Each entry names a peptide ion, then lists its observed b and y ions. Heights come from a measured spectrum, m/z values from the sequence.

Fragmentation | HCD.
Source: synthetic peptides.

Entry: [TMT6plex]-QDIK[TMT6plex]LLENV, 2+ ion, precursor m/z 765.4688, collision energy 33
[118.086,1] (y1);
[232.129,4] (y2);
[358.229,15] (b1);
[361.172,2] (y3);
[472.302,20] (b4^2);
[472.803,5] (y6^2);
[473.256,46] (b2);
[474.256,6] (y4);
[528.845,41] (b5^2);
[529.345,12] (y7^2);
[585.387,63] (b6^2);
[586.340,10] (b3);
[587.340,2] (y5);
[649.908,100] (b7^2);
[706.929,71] (b8^2);
[943.598,6] (b4);
[944.598,11] (y6);
[1056.682,4] (b5);
[1057.682,23] (y7);
[1172.709,11] (y8);
[1298.808,2] (b7)

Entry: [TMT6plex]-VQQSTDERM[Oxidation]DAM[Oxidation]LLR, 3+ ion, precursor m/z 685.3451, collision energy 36
[175.119,42] (y1);
[288.203,3] (y2);
[329.239,16] (b1);
[401.287,4] (y3);
[457.297,14] (b2);
[519.265,3] (y8^2);
[548.323,1] (y4);
[583.786,17] (y9^2);
[585.356,13] (b3);
[587.307,9] (b8^2);
[718.338,10] (b10^2);
[734.387,4] (y6);
[753.856,3] (b11^2);
[773.435,6] (b5);
[827.374,6] (b12^2);
[881.422,3] (y7);
[883.916,4] (b13^2);
[888.462,100] (b6);
[940.458,1] (b14^2);
[1017.505,10] (b7)

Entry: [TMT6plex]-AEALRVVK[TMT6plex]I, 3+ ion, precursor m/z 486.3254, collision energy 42
[132.102,8] (y1);
[245.184,5] (y2^2);
[301.207,28] (b1);
[385.740,45] (b5^2);
[422.303,5] (y5^2);
[430.250,54] (b2);
[478.845,3] (y6^2);
[484.808,7] (b7^2);
[489.360,67] (y2);
[501.287,100] (b3);
[514.363,24] (y7^2);
[578.884,7] (y8^2);
[588.428,45] (y3);
[614.371,38] (b4);
[687.497,27] (y4);
[770.472,1] (b5);
[968.609,3] (b7)

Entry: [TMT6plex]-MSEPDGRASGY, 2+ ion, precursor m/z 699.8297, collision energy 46
[182.081,35] (y1);
[239.103,26] (y2);
[326.135,6] (y3);
[361.211,42] (b1);
[448.243,52] (b2);
[501.747,5] (b7^2);
[553.273,5] (y5);
[577.285,94] (b3);
[610.294,100] (y6);
[674.338,4] (b4);
[725.321,4] (y7);
[789.365,44] (b5);
[822.374,27] (y8);
[846.386,15] (b6);
[1038.449,7] (y10)

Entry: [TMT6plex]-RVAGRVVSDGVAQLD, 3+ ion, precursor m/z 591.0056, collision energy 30
[134.045,8] (y1);
[247.129,23] (y2);
[375.187,1] (y3);
[585.351,44] (b9^2);
[613.862,6] (b10^2);
[663.396,23] (b11^2);
[698.915,50] (b12^2);
[762.944,100] (b13^2);
[819.486,2] (b14^2)

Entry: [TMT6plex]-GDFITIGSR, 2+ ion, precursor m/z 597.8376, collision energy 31
[175.119,44] (y1);
[262.151,2] (y2);
[287.192,9] (b1);
[319.172,11] (y3);
[402.219,91] (b2);
[432.257,4] (y4);
[533.304,20] (y5);
[549.287,29] (b3);
[646.388,13] (y6);
[662.371,47] (b4);
[763.419,76] (b5);
[793.457,100] (y7);
[876.503,33] (b6);
[908.484,11] (y8);
[933.524,29] (b7);
[1020.556,27] (b8)

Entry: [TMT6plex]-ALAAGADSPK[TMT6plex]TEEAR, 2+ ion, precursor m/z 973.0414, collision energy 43
[175.119,46] (y1);
[246.156,24] (y2);
[301.207,100] (b1);
[375.199,11] (y3);
[414.291,51] (b2);
[485.328,29] (b3);
[504.241,6] (y4);
[556.366,15] (b4);
[605.289,6] (y5);
[613.387,8] (b5);
[684.424,4] (b6);
[799.451,15] (b7);
[886.483,5] (b8);
[1059.600,5] (y7);
[1146.632,16] (y8)

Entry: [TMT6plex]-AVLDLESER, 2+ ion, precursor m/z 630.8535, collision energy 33
[175.119,51] (y1);
[301.207,28] (b1);
[304.162,3] (y2);
[391.194,32] (y3);
[400.276,28] (b2);
[513.360,11] (b3);
[628.387,100] (b4);
[633.320,83] (y5);
[741.471,25] (b5);
[748.347,6] (y6);
[861.431,20] (y7);
[870.513,35] (b6);
[957.545,12] (b7);
[960.500,19] (y8);
[1086.588,14] (b8)

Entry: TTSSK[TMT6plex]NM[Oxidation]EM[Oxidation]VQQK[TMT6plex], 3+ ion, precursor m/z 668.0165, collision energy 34
[203.103,3] (b2);
[316.700,3] (y3^2);
[376.276,20] (y1);
[504.273,3] (y6^2);
[504.334,34] (y2);
[632.393,34] (y3);
[634.812,3] (y8^2);
[636.294,100] (b9^2);
[731.461,22] (y4);
[734.425,7] (b5);
[848.468,5] (b6);
[878.497,7] (y5)

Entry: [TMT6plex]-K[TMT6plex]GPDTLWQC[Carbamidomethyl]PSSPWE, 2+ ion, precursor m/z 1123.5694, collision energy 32
[334.140,28] (y2);
[431.193,100] (y3);
[518.225,24] (y4);
[587.428,25] (b1);
[628.874,19] (b7^2);
[644.450,7] (b2);
[692.903,47] (b8^2);
[702.309,37] (y6);
[772.918,64] (b9^2);
[821.445,4] (b10^2);
[856.529,40] (b4);
[862.340,14] (y7);
[864.961,19] (b11^2);
[908.477,28] (b12^2);
[957.003,2] (b13^2);
[957.577,10] (b5);
[990.399,2] (y8);
[1050.043,4] (b14^2);
[1070.661,28] (b6);
[1176.478,2] (y9);
[1256.740,20] (b7);
[1384.799,27] (b8);
[1544.830,11] (b9);
[1728.914,2] (b11);
[1815.946,2] (b12)